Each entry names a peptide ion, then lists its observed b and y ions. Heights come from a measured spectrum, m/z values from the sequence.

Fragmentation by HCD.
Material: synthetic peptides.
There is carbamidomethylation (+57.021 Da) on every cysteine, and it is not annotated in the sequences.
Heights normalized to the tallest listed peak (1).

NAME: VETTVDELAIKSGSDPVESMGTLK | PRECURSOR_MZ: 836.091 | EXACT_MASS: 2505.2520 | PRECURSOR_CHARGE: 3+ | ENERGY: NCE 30
229.118;1.00[b2] 961.502;0.68[y9] 1139.578;0.63[y22^2] 988.996;0.44[y19^2] 1307.615;0.41[y13]
718.359;0.40[y14^2] 1435.710;0.27[y14] 1038.530;0.26[y20^2] 1089.054;0.25[y21^2] 931.482;0.24[y18^2]
765.381;0.22[y7] 866.961;0.22[y17^2] 1220.583;0.19[y12] 810.419;0.18[y16^2] 147.113;0.16[y1]
1204.099;0.16[y23^2] 481.255;0.16[y9^2] 330.166;0.15[b3] 774.901;0.14[y15^2] 636.339;0.14[y6]
549.307;0.11[y5] 1619.831;0.10[y16] 418.266;0.09[y4]
//

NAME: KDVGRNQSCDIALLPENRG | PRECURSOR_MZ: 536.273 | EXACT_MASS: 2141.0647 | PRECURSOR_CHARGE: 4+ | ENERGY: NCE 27
572.279;1.00[y5] 672.820;0.70[b12^2] 672.832;0.70[y12^2] 729.362;0.65[b13^2] 286.643;0.54[y5^2]
637.301;0.16[b11^2] 580.759;0.14[b10^2] 475.226;0.08[y4] 685.363;0.08[y6] 346.183;0.07[y3]
785.904;0.06[b14^2] 343.185;0.05[y6^2] 798.447;0.03[y7] 448.882;0.02[b12^3] 244.129;0.02[b2]
523.246;0.01[b9^2] 869.484;0.01[y8] 629.316;0.01[y11^2] 425.203;0.01[b11^3] 387.509;0.01[b10^3]
443.230;0.01[b8^2] 670.363;0.01[b6] 524.272;0.01[b14^3]
//

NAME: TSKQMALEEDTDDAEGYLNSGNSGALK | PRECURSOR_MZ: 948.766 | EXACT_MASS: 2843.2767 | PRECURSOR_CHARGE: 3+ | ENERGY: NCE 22
847.427;1.00[y9] 960.511;0.81[y10] 1180.596;0.55[y12] 733.384;0.43[y8] 646.352;0.33[y7]
832.851;0.30[b15^2] 1309.638;0.28[y13] 861.362;0.27[b16^2] 760.402;0.26[b7] 1123.574;0.26[y11]
999.436;0.25[b18^2] 647.318;0.19[b6] 768.330;0.18[b14^2] 889.445;0.15[b8] 1099.973;0.14[b20^2]
147.113;0.11[y1] 562.291;0.10[y11^2] 260.197;0.10[y2] 1056.457;0.10[b19^2] 475.287;0.09[y5]
732.812;0.08[b13^2] 576.281;0.08[b5] 480.759;0.08[y10^2] 978.427;0.08[y19^2] 655.323;0.07[y13^2]
589.330;0.07[y6] 1042.948;0.07[y20^2] 590.801;0.06[y12^2] 1664.696;0.06[b15] 1380.675;0.06[y14]
388.255;0.06[y4] 1349.589;0.06[b12] 1349.593;0.06[b26^2] 1535.653;0.06[b14] 690.841;0.05[y14^2]
331.234;0.05[y3]
//

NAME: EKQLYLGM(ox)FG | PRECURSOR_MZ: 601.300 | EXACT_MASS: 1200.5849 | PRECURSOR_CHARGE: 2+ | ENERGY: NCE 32
223.108;1.00[y2] 258.145;0.20[b2] 386.203;0.18[b3] 832.456;0.17[b7] 499.287;0.16[b4]
370.143;0.16[y3] 662.351;0.14[b5] 540.249;0.12[y5] 979.492;0.11[b8] 703.312;0.11[y6]
427.165;0.09[y4] 775.435;0.09[b6] 416.732;0.02[b7^2]
//

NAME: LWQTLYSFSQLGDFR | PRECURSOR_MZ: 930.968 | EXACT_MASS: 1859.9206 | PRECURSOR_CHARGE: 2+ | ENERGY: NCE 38
322.187;1.00[y2] 1219.574;0.41[y10] 1056.511;0.35[y9] 300.171;0.28[b2] 822.410;0.18[y7]
1433.706;0.14[y12] 969.479;0.13[y8] 1332.658;0.12[y11] 175.119;0.12[y1] 494.236;0.08[y4]
607.320;0.08[y5] 428.229;0.07[b3] 529.277;0.05[b4] 735.378;0.05[y6] 1561.765;0.04[y13]
437.214;0.03[y3] 717.357;0.01[y12^2]
//

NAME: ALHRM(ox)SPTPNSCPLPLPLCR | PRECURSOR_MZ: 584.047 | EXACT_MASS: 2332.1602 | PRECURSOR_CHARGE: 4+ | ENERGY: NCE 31
755.423;1.00[y6] 684.811;0.59[b12^2] 545.286;0.48[y4] 561.280;0.20[b10^2] 604.796;0.17[b11^2]
403.533;0.12[b11^3] 789.879;0.10[b14^2] 455.732;0.09[b8^2] 273.147;0.08[y4^2] 378.215;0.07[y6^2]
658.370;0.06[y5] 910.456;0.06[b8] 175.119;0.05[y1] 563.299;0.03[y9^2] 712.356;0.03[b6]
712.363;0.03[y12^2] 448.234;0.03[y3] 965.560;0.03[y8] 629.319;0.03[b17^3] 185.128;0.02[b2]
733.337;0.02[b13^2] 625.324;0.02[b5] 504.258;0.01[b9^2] 335.150;0.01[y2]
//

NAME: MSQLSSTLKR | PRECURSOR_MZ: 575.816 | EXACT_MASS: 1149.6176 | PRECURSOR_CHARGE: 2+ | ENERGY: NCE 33
691.410;1.00[y6] 804.494;0.59[y7] 175.119;0.52[y1] 510.296;0.38[y9^2] 604.378;0.38[y5]
347.138;0.25[b3] 932.552;0.21[y8] 1019.584;0.18[y9] 303.214;0.14[y2] 466.780;0.14[y8^2]
219.080;0.10[b2] 517.346;0.08[y4] 460.222;0.07[b4] 547.254;0.06[b5] 416.298;0.05[y3]
848.418;0.03[b8] 346.208;0.03[y6^2]
//

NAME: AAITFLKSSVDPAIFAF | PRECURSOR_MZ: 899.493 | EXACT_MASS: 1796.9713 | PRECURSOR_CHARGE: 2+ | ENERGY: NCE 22
707.901;1.00[b14^2] 781.435;0.73[b15^2] 651.359;0.63[b13^2] 1414.794;0.53[b14] 816.953;0.48[b16^2]
384.192;0.47[y3] 1133.620;0.36[b11] 665.366;0.30[y6] 1301.710;0.28[b13] 780.393;0.18[y7]
1018.593;0.18[b10] 617.366;0.17[b6] 615.840;0.10[b12^2] 237.123;0.09[y2] 504.282;0.09[b5]
497.276;0.07[y4] 357.213;0.06[b4] 745.461;0.06[b7] 1181.620;0.06[y11] 166.086;0.05[y1]
1053.525;0.05[y10] 832.493;0.04[b8] 256.166;0.04[b3] 1294.704;0.04[y12] 919.525;0.04[b9]
1561.862;0.03[b15] 879.461;0.02[y8] 1441.773;0.02[y13] 966.493;0.02[y9] 567.314;0.01[b11^2]
1542.820;0.01[y14] 771.914;0.01[y14^2] 568.313;0.01[y5]
//

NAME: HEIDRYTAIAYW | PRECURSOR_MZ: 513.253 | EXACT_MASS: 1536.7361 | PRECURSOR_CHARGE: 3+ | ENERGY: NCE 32
493.738;1.00[b8^2] 550.280;0.76[b9^2] 205.097;0.62[y1] 585.799;0.58[b10^2] 986.469;0.41[b8]
1170.590;0.24[b10] 458.220;0.22[b7^2] 267.109;0.19[b2] 368.160;0.16[y2] 1099.553;0.13[b9]
915.432;0.07[b7]
//

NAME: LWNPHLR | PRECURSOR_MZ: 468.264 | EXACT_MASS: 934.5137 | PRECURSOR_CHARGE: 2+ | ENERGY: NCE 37
522.315;1.00[y4] 636.358;0.81[y5] 175.119;0.30[y1] 822.437;0.23[y6] 300.171;0.19[b2]
288.203;0.16[y2] 425.262;0.13[y3] 261.661;0.09[y4^2] 648.325;0.02[b5] 318.682;0.01[y5^2]
414.214;0.01[b3]
//

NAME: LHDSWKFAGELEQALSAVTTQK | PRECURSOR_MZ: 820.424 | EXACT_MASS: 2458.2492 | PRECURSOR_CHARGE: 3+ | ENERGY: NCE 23
806.891;1.00[b14^2] 734.404;0.75[y7] 771.373;0.58[b13^2] 847.488;0.56[y8] 863.433;0.55[b15^2]
918.525;0.50[y9] 707.344;0.38[b12^2] 1105.060;0.36[y20^2] 906.949;0.29[b16^2] 1046.584;0.28[y10]
647.372;0.25[y6] 477.267;0.25[y4] 251.150;0.25[b2] 992.002;0.19[b18^2] 642.822;0.19[b11^2]
1042.510;0.15[b9] 1042.526;0.15[b19^2] 576.335;0.14[y5] 942.468;0.12[b17^2] 376.219;0.11[y3]
1175.627;0.11[y11] 1284.637;0.10[b11] 586.280;0.10[b10^2] 1413.680;0.08[b12] 985.489;0.08[b8]
639.289;0.07[b5] 1157.079;0.07[b21^2] 767.383;0.06[b6] 1288.711;0.06[y12] 1171.553;0.06[b10]
147.113;0.06[y1] 275.171;0.05[y2] 366.177;0.05[b3] 523.796;0.04[y10^2]
//